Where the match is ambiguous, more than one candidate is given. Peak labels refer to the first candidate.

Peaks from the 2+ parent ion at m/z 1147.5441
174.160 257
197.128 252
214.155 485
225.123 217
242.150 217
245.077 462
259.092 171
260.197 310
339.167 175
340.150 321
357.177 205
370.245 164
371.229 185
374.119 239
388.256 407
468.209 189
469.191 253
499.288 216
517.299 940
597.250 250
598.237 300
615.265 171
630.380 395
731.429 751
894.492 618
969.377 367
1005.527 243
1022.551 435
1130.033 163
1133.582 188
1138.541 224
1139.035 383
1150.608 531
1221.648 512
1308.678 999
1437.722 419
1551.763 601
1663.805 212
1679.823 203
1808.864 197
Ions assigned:
260.197	y2
388.256	y3
517.299	y4
630.380	y5
731.429	y6
894.492	y7
1022.551	y8
1150.608	y9
1221.648	y10
1308.678	y11
1437.722	y12
1551.763	y13
1679.823	y14
1808.864	y15
242.150	b2
357.177	b3
615.265	b5
370.245	y3-H2O
371.229	y3-NH3
499.288	y4-H2O
1005.527	y8-NH3
1133.582	y9-NH3
225.123	b2-NH3
339.167	b3-H2O
340.150	b3-NH3
468.209	b4-H2O
469.191	b4-NH3
597.250	b5-H2O
598.237	b5-NH3
969.377	b8-NH3
214.155	a2
1138.541	precursor-H2O++
1139.035	precursor-NH3++
245.077	internal-DE
259.092	internal-EE
374.119	internal-DEE
Leading candidate: QLDEEQNESAQQYTIEQLK
Estimated probability: 99%
Modifications: none
Elemental formula: C96H152N26O39
Calculated mass: 2293.0710 Da
Intensity explained: 94%
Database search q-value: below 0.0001
From protein: Uncharacterized protein (EHI_110000, C4M3L8)
Protein positions: 78-96
Protein's organism: Entamoeba histolytica

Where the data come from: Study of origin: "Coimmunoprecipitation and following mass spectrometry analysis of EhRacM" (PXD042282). Derived from Entamoeba histolytica HM-1:IMSS. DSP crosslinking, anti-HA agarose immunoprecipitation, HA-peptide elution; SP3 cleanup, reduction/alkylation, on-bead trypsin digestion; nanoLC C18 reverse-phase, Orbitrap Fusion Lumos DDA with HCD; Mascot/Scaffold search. Experimental condition: strain: HM-1:IMSS; material: trophozoites; genotype: HA-EhRacM overexpression; treatment: DSP crosslinking; medium: BIS medium; extract: anti-HA co-immunoprecipitation eluate. Protease: trypsin. Tandem mass spectra were obtained on Orbitrap Fusion Lumos.